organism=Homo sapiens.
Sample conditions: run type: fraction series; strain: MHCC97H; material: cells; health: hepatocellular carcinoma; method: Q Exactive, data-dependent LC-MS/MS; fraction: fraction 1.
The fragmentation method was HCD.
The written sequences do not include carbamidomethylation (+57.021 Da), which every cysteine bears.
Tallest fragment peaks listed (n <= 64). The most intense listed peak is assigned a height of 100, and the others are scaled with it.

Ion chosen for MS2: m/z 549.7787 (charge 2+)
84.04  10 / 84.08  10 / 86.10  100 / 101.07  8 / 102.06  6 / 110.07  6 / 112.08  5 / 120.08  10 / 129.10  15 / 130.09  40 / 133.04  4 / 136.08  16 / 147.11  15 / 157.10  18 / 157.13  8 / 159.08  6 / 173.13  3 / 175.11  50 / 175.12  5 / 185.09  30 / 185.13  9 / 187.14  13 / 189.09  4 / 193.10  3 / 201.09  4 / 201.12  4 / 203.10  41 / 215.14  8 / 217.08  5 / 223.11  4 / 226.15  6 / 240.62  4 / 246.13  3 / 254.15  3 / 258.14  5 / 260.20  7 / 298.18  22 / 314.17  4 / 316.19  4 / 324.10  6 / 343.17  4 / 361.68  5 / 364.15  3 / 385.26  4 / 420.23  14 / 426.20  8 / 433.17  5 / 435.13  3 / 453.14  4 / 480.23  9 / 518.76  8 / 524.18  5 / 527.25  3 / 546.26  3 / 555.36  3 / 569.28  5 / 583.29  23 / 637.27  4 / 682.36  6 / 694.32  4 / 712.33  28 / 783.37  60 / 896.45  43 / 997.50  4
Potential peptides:
#1 TTLAEYCIK [very strong, 99%]
Modified residues: only the fixed ones
Chemical formula: C48H79N11O16S
Mass error: +0.1 ppm
Matched intensity: 78%
Cleavages seen: 8 of 8
Protein: Ubiquitin-conjugating enzyme E2 R2 (UBE2R2, Q712K3)
Location: 185-193
Measured neutral mass: 1097.543 Da
Labelled peaks: 84.04 imm E-H2O | 84.08 imm K-NH3 | 86.10 imm L/I | 102.06 imm E | 129.10 y1-H2O | 130.09 y1-NH3 | 133.04 imm C(cam) | 136.08 imm Y | 147.11 y1 | 157.13 int(LA-CO) | 175.11 a2 | 185.09 b2-H2O | 185.13 int(LA) | 187.14 int(TL-CO) | 201.09 int(AE) | 203.10 b2 | 215.14 int(TL) | 260.20 y2 | 298.18 b3-H2O | 314.17 int(LAE) | 316.19 b3 | 324.10 int(YC) | 364.15 int(AEY) | 420.23 y3 | 435.13 int(EYC-H2O) | 453.14 int(EYC) | 524.18 int(AEYC) | 583.29 y4 | 694.32 y5-H2O | 712.33 y5 | 783.37 y6 | 896.45 y7 | 997.50 y8